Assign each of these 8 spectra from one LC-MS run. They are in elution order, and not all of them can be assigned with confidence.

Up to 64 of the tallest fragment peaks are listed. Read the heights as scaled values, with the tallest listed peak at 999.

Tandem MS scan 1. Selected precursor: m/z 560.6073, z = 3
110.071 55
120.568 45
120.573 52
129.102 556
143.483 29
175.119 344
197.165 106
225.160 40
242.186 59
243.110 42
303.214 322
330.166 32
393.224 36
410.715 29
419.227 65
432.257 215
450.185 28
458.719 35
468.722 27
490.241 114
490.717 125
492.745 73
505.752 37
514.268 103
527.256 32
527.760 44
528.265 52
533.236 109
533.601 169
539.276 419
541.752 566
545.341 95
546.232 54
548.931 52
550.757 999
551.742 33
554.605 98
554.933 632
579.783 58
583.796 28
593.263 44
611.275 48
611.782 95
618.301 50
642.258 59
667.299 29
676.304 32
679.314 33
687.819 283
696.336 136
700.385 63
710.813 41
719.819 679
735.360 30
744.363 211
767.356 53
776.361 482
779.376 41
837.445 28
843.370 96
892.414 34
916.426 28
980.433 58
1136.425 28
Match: KLSELEHM(ox)C(triox)LEKR (90%)
Mass error: -1.1 ppm
Bonds covered: 11 of 12
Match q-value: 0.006
Ion assignments:
110.071	immonium H
175.119	y1
225.160	b2-17
242.186	b2
303.214	y2
330.166	internal LSE
410.715	b7-17^2
419.227	b7^2
432.257	y3
458.719	y7-64^2
490.717	y7^2
492.745	b8^2
539.276	precursor-64^3
545.341	y4
546.232	y8-18^2
554.605	precursor-18^3
554.933	precursor-17^3
579.783	y9-64^2
611.782	y9^2
667.299	y10-18^2
676.304	y10^2
679.314	y5-17
687.819	y11-64^2
696.336	y5
700.385	b6
710.813	y11-18^2
719.819	y11^2
744.363	y12-64^2
767.356	y12-18^2
776.361	y12^2
779.376	y6-64
837.445	b7
843.370	y6
916.426	y7-64
980.433	y7

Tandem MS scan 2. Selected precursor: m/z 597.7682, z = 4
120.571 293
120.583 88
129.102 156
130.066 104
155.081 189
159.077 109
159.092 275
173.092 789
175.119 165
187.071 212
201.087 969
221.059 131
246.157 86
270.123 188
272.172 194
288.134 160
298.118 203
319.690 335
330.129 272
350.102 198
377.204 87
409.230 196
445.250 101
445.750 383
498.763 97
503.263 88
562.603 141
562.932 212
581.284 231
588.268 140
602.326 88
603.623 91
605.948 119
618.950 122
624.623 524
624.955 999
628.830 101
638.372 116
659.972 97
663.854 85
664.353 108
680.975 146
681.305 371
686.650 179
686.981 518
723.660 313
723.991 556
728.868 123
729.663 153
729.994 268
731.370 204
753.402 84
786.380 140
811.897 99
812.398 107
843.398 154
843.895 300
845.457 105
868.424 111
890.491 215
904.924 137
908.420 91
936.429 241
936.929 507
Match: AEEWGEDDEAIM(ox)KN(deam)DTKHPR (99%)
Mass error: +4.2 ppm
Bonds covered: 16 of 19
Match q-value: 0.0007
Ion assignments:
159.077	internal GE-28
159.092	immonium W
173.092	a2
175.119	y1
187.071	internal GE
201.087	b2
272.172	y2
319.690	y5^2
330.129	b3
377.204	y6^2
409.230	y3
498.763	y8^2
562.932	y14^3
605.948	y15^3
624.955	y16^3
628.830	y10^2
638.372	y5
664.353	y11^2
686.981	y17^3
728.868	y12^2
729.994	y18^3
753.402	y6
786.380	y13^2
811.897	y14-64^2
812.398	y14-64^2 13C
843.895	y14^2
868.424	y7
904.924	y16-64^2
908.420	y15^2
936.929	y16^2

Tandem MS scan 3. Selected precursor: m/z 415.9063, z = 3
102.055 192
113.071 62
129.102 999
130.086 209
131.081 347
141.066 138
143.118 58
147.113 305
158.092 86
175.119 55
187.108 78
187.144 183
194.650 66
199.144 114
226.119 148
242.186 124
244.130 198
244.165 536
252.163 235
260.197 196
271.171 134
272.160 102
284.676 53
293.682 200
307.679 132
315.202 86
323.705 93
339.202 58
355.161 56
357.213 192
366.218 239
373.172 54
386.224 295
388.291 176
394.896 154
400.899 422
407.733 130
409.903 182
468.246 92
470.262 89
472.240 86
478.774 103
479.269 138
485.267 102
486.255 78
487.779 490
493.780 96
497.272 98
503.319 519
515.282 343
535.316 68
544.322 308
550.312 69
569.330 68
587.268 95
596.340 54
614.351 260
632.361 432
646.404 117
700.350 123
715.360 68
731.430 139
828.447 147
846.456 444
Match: (cam)-TLKDVEDKIK (90%)
Mass error: -0.4 ppm
Bonds covered: 9 of 9
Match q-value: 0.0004
Ion assignments:
102.055	immonium E
129.102	y1-18
130.086	y1-17
131.081	a1
147.113	y1
194.650	y3^2
242.186	y2-18
244.130	internal KD
244.165	a2
252.163	y4^2
260.197	y2
272.160	b2
307.679	b5^2
355.161	internal EDK-18
357.213	y6-18^2
366.218	y6^2
373.172	internal EDK
388.291	y3
409.903	precursor-18^3
472.240	internal KDVE
478.774	y8-18^2
479.269	y8-17^2
486.255	internal EDKI
487.779	y8^2
497.272	b4-18
503.319	y4
515.282	b4
535.316	y9-18^2
544.322	y9^2
596.340	b5-18
614.351	b5
632.361	y5
731.430	y6
828.447	y7-18
846.456	y7

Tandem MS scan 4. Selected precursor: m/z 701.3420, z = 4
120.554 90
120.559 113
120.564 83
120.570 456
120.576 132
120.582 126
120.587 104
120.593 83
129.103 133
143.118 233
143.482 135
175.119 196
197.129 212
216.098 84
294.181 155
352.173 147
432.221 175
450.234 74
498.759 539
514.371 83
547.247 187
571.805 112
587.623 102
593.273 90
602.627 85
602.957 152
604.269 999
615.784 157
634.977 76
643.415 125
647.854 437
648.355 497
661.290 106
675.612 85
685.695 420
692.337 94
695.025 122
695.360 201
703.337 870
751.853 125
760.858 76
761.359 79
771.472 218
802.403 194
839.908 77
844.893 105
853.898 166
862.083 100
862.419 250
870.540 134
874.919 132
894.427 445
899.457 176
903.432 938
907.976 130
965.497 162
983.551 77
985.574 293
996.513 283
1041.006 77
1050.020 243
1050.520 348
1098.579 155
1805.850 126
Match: EEIQNIGK(cm)NDNAHWVPPVVGDQER (30%)
Ion assignments:
175.119	y1
294.181	internal VPP
352.173	y6^2
432.221	y3
450.234	y8^2
498.759	y9^2
547.247	y4
602.957	b15^3
604.269	y5
703.337	y6
802.403	y7
899.457	y8
996.513	y9
1050.520	b18^2

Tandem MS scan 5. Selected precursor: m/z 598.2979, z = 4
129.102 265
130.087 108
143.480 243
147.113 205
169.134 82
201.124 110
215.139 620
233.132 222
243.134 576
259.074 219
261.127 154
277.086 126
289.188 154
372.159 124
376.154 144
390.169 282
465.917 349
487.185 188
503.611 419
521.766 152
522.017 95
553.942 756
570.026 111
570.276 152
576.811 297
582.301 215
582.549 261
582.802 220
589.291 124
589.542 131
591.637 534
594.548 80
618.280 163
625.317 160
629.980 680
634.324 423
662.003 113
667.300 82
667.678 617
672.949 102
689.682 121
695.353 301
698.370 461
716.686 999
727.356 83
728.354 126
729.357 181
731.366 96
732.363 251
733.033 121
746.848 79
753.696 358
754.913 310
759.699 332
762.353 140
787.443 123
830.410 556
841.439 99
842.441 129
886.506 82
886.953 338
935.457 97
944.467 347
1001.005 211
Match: IEM(ox)LDLC(triox)LKDHEVNIRDAAK (90%)
Mass error: +0.3 ppm
Bonds covered: 14 of 19
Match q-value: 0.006
Ion assignments:
129.102	y1-18
130.087	y1-17
147.113	y1
201.124	y2-17
215.139	a2
233.132	internal M(ox)L-28
243.134	b2
259.074	internal EM(ox)-18
261.127	internal M(ox)L
277.086	internal EM(ox)
289.188	y3
372.159	b3-18
376.154	internal M(ox)LD
390.169	b3
465.917	y12^3
503.611	y13^3
553.942	y14^3
570.026	y19^4
570.276	y19^4 13C
576.811	y10^2
582.301	precursor-64^4
582.549	precursor-64^4 13C
582.802	precursor-64^4 13C2
591.637	y15^3
618.280	b5
625.317	y11-18^2
629.980	y16^3
634.324	y11^2
667.678	y17^3
698.370	y12^2
716.686	y18^3
731.366	b6
754.913	y13^2
759.699	y19^3
787.443	y7
830.410	y14^2
886.506	y8
886.953	y15^2
935.457	y16-18^2
944.467	y16^2
1001.005	y17^2

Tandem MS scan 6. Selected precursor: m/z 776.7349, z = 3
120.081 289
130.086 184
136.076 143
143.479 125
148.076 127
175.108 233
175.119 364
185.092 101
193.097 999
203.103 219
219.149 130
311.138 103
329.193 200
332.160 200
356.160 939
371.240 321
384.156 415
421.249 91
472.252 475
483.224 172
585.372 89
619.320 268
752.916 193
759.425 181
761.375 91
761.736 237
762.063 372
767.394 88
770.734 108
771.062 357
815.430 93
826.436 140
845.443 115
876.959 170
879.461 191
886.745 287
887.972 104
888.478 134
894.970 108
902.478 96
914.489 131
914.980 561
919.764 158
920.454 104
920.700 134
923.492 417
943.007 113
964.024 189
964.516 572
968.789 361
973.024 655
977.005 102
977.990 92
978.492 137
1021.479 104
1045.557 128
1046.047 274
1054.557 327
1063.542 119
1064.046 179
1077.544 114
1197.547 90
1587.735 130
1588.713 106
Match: (cam)-YYVAQENFPFRDRIPSLR (35%)
Ion assignments:
120.081	immonium F
136.076	immonium Y
175.119	y1
185.092	internal PS
193.097	a1
356.160	a2
371.240	y6^2
384.156	b2
483.224	b3
585.372	y5
759.425	y12^2
770.734	precursor-18^3
771.062	precursor-17^3
815.430	y13-17^2
879.461	y14-17^2
887.972	y14^2
888.478	y14^2 13C
914.489	y15-18^2
914.980	y15-17^2
920.454	b14-17^2
923.492	y15^2
964.024	y16-18^2
964.516	y16-17^2
973.024	y16^2
1045.557	y17-18^2
1046.047	y17-17^2
1054.557	y17^2
1077.544	b17^2
1587.735	b12

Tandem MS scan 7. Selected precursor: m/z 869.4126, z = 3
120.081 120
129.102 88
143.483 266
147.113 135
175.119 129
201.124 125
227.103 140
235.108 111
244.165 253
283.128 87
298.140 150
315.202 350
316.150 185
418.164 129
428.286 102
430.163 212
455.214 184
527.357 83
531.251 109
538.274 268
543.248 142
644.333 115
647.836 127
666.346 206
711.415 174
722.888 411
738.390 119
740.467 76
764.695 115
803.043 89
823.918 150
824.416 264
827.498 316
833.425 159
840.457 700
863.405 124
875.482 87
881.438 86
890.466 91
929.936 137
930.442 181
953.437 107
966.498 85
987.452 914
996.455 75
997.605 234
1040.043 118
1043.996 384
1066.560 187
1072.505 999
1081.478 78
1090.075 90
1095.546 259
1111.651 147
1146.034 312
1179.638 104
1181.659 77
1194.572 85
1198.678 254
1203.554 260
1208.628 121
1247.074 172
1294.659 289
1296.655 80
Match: LSDFGLDD(-h2o)DSDLPEFNRFPPATR (80%); else LSDFGLDDD(-h2o)SDLPEFNRFPPATR (5%)
Too few site-determining ions to place the modification firmly.
Ion assignments, assuming the first:
120.081	immonium F
175.119	y1
201.124	b2
298.140	b3-18
316.150	b3
455.214	internal DLPE
666.346	y11^2
722.888	y12^2
823.918	y14^2
824.416	y14^2 13C
863.405	precursor-18^3
881.438	y15^2
929.936	y16^2
930.442	y16^2 13C
987.452	y17^2
1043.996	y18^2
1072.505	y19^2
1146.034	y20^2
1203.554	y21^2
1247.074	y22^2

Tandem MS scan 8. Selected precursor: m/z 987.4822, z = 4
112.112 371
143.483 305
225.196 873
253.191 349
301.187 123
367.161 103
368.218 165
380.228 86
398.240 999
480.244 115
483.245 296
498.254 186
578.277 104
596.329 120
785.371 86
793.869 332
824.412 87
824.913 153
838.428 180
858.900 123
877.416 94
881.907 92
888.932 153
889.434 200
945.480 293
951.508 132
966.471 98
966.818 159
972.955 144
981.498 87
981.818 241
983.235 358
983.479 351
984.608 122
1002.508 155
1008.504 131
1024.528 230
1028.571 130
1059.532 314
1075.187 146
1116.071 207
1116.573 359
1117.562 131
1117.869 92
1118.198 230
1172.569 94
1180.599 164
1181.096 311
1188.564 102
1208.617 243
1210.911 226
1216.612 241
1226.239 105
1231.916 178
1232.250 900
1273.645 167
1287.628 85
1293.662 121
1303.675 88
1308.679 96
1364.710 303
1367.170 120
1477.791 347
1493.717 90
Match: unassigned

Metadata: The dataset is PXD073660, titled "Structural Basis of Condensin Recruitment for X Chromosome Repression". The sample analysed here came from Caenorhabditis elegans. Sample conditions: treatment: BS3 cross-linking; dose: 0.5 mM BS3; extract: in-gel trypsin digest of cross-linked bands. Enzyme used for proteolysis: trypsin. The spectra were recorded on Orbitrap Ascend.